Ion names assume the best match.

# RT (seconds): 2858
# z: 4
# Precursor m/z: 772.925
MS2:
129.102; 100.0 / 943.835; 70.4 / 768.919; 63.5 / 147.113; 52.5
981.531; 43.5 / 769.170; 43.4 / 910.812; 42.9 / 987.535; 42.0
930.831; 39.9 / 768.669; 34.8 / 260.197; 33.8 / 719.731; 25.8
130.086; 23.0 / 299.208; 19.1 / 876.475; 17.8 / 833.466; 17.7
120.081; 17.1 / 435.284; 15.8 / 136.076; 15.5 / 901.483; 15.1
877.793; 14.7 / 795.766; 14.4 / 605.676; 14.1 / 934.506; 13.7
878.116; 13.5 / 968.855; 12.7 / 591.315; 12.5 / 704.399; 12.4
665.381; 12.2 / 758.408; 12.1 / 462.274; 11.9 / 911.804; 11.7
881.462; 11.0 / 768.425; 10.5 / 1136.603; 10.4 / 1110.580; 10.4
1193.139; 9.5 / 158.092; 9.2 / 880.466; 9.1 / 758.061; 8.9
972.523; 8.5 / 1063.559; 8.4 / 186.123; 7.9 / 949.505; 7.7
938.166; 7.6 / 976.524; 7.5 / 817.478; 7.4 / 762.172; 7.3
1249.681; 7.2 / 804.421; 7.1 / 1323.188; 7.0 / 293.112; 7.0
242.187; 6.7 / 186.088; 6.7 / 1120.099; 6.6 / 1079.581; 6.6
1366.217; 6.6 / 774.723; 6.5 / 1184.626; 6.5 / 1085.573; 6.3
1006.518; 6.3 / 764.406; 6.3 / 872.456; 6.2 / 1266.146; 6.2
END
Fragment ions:
147.113  y1 +K
260.197  y2 +L
435.284  y8²⁺
665.381  y12²⁺
605.676  y16³⁺
719.731  y19³⁺ +IND
1136.603  y20²⁺ +D
758.061  y20³⁺
1193.139  y21²⁺ +L
795.766  y21³⁺
1249.681  y22²⁺ +L
833.466  y22³⁺
876.475  y23³⁺ +E
930.831  y24³⁺ +Y
987.535  y26³⁺ +GI
186.123  b2 +KG
299.208  b3 +I
462.274  b4 +Y
591.315  b5 +E
704.399  b6 +L
817.478  b7 +L
880.466  b15²⁺
1110.580  b19²⁺
877.793  b23³⁺
910.812  b24³⁺ +V
943.835  b25³⁺ +V
981.531  b26³⁺ +L
129.102  y1-H2O
130.086  y1-NH3
242.187  y2-H2O
1184.626  y21-NH3²⁺
768.425  p-H2O⁴⁺
768.669  p-NH3⁴⁺
293.112  internal YE
136.076  Imm-Y
768.919  p-NH3⁴⁺ isotope
769.170  p-NH3⁴⁺ 2nd isotope
Proposed sequence: KGIYELLDINDTLRDMITDRAPSVVLK, 99%
Modifications: none; Chemical formula: C136H230N36O43S; Explained intensity: 79%; Protein: Type II secretion system protein E (Amuc_1585, B2ULL8); Residues: 493-519; Taxon: Akkermansia muciniphila; Precursor neutral mass: 3087.671 Da

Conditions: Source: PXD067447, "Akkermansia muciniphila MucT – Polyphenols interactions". In terms of species, the sample is from Akkermansia muciniphila ATCC BAA-835. The sample: strain: MucT (ATCC BAA-835); material: cells; medium: basal medium; treatment: vehicle control; time: 12 h. Cleaved with trypsin. Instrument and fragmentation method: Orbitrap Exploris 480, HCD.